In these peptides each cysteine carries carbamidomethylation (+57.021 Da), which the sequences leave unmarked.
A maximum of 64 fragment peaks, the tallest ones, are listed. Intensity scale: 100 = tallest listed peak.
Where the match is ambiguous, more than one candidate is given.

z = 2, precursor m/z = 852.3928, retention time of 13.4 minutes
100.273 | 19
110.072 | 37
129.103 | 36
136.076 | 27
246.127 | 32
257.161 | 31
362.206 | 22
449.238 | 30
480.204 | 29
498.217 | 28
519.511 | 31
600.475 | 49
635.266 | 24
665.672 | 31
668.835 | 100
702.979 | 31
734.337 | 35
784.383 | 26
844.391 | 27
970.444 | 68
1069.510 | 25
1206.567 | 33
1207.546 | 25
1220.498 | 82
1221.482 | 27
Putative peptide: CLSHHVADAYTSSQK (prob. 0.90)
Modifications: only the fixed ones
Theoretical neutral mass: 1702.7733 Da
Error: -1.3 ppm
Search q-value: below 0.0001
Precursor neutral mass: 1702.771 Da
Residues the ladder does not order: C1-H4, A7-D8, A9-T11, S13-K15
Peak assignments:
- imm(H), 110.072
- y(1)-H2O, 129.103
- imm(Y), 136.076
- a(2), 246.127
- y(2)-H2O, 257.161
- y(3), 362.206
- y(4), 449.238
- b(4)-H2O, 480.204
- b(4), 498.217
- b(5), 635.266
- b(6), 734.337
- y(7), 784.383
- y(9), 970.444
- y(10), 1069.510
- y(11), 1206.567

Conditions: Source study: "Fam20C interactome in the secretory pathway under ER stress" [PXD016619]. The sample comes from Homo sapiens. Sample conditions: strain: HepG2; material: cells; genotype: FLAG-tagged Fam20C overexpression; extract: anti-FLAG immunoprecipitation, in-gel digest. Digested with trypsin. Which instrument and fragmentation? Q Exactive and HCD.